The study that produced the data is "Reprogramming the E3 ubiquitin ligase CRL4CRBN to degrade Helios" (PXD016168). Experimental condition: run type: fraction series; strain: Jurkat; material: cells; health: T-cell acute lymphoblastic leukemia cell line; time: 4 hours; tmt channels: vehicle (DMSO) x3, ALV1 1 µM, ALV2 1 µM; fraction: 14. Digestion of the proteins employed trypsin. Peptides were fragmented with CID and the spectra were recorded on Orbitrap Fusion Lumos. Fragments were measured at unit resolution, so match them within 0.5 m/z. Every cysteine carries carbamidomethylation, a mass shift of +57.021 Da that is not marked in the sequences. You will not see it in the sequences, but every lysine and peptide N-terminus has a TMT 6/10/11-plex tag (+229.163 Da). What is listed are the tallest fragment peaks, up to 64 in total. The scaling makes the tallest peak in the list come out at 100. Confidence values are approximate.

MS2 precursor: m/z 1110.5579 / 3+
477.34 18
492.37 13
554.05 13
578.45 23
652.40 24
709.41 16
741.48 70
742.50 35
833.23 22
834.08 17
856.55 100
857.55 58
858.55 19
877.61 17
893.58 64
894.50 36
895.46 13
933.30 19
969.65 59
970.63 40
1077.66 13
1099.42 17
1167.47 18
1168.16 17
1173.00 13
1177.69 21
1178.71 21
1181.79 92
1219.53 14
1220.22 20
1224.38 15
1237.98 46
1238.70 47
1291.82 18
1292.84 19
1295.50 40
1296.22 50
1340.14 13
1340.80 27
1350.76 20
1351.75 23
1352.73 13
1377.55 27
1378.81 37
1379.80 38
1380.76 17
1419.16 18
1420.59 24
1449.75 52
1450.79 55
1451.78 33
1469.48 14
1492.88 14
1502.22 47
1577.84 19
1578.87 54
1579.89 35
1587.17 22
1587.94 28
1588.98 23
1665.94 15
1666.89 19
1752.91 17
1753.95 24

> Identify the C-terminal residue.
That is lysine (K).

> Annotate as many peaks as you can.
477.34,y2
492.37,b2
554.05,y7(2+)
578.45,y3
652.40,b3
709.41,b4
741.48,y4
742.50,y4+i
833.23,b13(2+)
856.55,y5
857.55,y5+i
893.58,b6 or y23(3+)
969.65,y6
970.63,y6+i
1077.66,b8
1177.69,y8
1219.53,y20(2+) or b9-H2O
1237.98,b21(2+)
1291.82,y9
1295.50,b22(2+)
1340.14,y23(2+)
1350.76,b10
1378.81,y10
1379.80,y10+i
1449.75,b11
1450.79,b11+i
1577.84,b12
1578.87,y12
1579.89,y12+i
1665.94,y13
1666.89,y13+i
1752.91,y14

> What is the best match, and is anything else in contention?
VYCGPSPSCLVQSSSLSNAHIDYTTK
Estimated confidence: high, 99%

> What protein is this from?
Host cell factor 1 (HCFC1, P51610), residues 1951 to 1976.

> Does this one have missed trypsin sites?
None present.

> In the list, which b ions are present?
b2, b3, b4, b8, b10, b11, b12, b13, b21 and b22.